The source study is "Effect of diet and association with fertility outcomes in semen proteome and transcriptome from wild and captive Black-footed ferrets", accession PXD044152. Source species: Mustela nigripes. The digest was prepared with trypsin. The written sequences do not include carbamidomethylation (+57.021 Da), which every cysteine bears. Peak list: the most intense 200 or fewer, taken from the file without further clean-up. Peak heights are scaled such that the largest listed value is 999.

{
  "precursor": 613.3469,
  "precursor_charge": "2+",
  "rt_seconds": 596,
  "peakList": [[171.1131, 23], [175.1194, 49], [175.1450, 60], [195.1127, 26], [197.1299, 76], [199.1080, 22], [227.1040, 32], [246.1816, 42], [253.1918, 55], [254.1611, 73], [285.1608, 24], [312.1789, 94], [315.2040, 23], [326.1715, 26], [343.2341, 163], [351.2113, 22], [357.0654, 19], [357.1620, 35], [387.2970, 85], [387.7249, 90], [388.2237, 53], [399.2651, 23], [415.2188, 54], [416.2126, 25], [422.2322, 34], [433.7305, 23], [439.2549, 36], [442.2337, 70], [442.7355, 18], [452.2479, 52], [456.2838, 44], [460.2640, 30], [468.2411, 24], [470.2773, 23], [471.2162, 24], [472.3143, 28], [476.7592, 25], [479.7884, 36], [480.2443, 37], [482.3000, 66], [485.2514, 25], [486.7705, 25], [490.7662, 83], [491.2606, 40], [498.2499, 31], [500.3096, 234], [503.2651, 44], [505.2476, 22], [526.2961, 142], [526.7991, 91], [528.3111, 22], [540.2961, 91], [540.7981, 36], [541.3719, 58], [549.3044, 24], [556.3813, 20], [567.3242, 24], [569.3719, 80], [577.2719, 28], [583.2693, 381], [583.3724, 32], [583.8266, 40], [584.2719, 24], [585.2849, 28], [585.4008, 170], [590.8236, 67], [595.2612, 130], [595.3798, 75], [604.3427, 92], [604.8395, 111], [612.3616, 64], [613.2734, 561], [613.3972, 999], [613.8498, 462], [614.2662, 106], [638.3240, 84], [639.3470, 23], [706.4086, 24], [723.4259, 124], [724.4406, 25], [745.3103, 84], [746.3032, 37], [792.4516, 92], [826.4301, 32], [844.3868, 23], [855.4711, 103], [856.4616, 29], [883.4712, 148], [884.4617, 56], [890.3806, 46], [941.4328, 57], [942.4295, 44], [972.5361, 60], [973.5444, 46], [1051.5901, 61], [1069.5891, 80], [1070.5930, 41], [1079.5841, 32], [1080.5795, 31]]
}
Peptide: RPPPFKCPVK (99%)
Monoisotopic mass: 1224.6801 Da
Matched intensity: 22%
Bonds covered: 7 of 9
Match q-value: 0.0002
Observed mass: 1224.679 Da
Stretches of unproven order: P4-K6
Fragment assignments: 246.1816 is y2; 343.2341 is y3; 503.2651 is y4; 972.5361 is y8; 486.7705 is y8^2; 1069.5891 is y9; 254.1611 is b2; 351.2113 is b3; 723.4259 is b6; 883.4712 is b7; 442.2337 is b7^2; 490.7662 is b8^2; 1079.5841 is b9; 540.2961 is b9^2; 485.2514 is y4-H2O; 706.4086 is b6-NH3; 855.4711 is a7; 1051.5901 is a9; 604.3427 is precursor-H2O^2; 604.8395 is precursor-NH3^2; 357.1620 is int CPV; 470.2773 is int PPFK; 442.7355 is b7^2 iso1; 540.7981 is b9^2 iso1; 973.5444 is y8 iso1; 1070.5930 is y9 iso1; 1080.5795 is b9 iso1